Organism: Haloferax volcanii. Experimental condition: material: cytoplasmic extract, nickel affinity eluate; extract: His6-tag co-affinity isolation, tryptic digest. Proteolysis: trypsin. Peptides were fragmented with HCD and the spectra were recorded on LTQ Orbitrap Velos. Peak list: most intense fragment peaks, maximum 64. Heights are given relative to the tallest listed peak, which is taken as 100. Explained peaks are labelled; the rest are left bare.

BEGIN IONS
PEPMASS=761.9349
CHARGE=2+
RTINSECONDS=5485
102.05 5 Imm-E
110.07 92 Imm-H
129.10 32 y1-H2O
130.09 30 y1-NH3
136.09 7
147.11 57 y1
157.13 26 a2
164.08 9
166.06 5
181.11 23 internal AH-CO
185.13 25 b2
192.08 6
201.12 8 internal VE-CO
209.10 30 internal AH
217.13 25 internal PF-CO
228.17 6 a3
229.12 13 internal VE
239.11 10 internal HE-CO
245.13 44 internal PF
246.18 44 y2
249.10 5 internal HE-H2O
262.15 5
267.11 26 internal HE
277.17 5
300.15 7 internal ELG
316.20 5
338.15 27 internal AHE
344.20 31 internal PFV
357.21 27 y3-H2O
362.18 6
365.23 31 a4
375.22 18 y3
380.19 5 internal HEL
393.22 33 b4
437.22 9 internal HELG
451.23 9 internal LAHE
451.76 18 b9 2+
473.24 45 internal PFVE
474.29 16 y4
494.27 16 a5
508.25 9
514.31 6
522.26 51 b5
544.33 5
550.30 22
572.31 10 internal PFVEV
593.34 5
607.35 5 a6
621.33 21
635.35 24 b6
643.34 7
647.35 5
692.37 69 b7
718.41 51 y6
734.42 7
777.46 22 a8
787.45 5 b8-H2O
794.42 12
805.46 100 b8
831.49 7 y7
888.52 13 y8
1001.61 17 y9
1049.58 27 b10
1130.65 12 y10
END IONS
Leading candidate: ALAHELGLPFVEVK (very strong, 99%)
Modifications: none
Chemical formula: C72H115N17O19
Monoisotopic mass: 1521.8555 Da
Precursor error: -0.2 ppm
Matched intensity: 89%
Order taken from the database: A1-L2, A3-H4